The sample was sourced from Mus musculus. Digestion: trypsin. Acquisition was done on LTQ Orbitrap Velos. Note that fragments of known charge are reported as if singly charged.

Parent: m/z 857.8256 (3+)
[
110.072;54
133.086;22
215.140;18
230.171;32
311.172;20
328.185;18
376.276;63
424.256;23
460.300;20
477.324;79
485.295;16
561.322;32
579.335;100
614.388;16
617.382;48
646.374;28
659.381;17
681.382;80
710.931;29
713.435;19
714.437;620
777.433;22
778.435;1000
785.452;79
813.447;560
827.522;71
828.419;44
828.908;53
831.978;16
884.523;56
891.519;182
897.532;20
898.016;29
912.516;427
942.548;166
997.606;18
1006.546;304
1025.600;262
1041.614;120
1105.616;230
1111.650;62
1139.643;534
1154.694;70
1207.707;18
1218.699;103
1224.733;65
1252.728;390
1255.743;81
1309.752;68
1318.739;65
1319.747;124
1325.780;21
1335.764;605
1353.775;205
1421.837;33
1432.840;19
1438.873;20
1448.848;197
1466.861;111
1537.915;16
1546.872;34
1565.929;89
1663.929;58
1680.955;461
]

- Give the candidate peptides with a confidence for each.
    (tmt)-VYSPHVLNLTLVDLPGM(ox)TK(tmt)	confident, 99%

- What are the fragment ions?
  778.435 is y5, 714.437 is y5-CH4SO, 1335.764 is b10-H2O, 813.447 is b5, 1139.643 is b8, 1680.955 is b13, 912.516 is b6, 1252.728 is b9, 1006.546 is y7, 1025.600 is b7, 1105.616 is y8, 1353.775 is b10, 1448.848 is b11-H2O, 891.519 is y6, 942.548 is y7-CH4SO, 1319.747 is y10, 1041.614 is y8-CH4SO, 1466.861 is b11, 1218.699 is y9, 579.335 is b3, 1565.929 is b12, 1255.743 is y10-CH4SO, 681.382 is y4, 785.452 is a5, 477.324 is y2, 827.522 is y6-CH4SO, 1154.694 is y9-CH4SO, 1224.733 is a9, 376.276 is y1, 1111.650 is a8, 1663.929 is b13-NH3, 884.523 is a6, 110.072 is imm H, 617.382 is y4-CH4SO, 1546.872 is y12, 561.322 is b3-H2O, 230.171 is cleaved tag, 1325.780 is a10, 897.532 is b14 2+, 460.300 is y2-NH3, 1438.873 is a11, 1432.840 is y11, 215.140 is internal-LT, 328.185 is internal-LVD, 997.606 is a7, 831.978 is b13-H2O 2+

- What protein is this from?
  Dynamin-1 (Dnm1, P39053), residues 124 to 142.

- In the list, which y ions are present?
  y1, y2, y4, y5, y6, y7, y8, y9, y10, y11 and y12.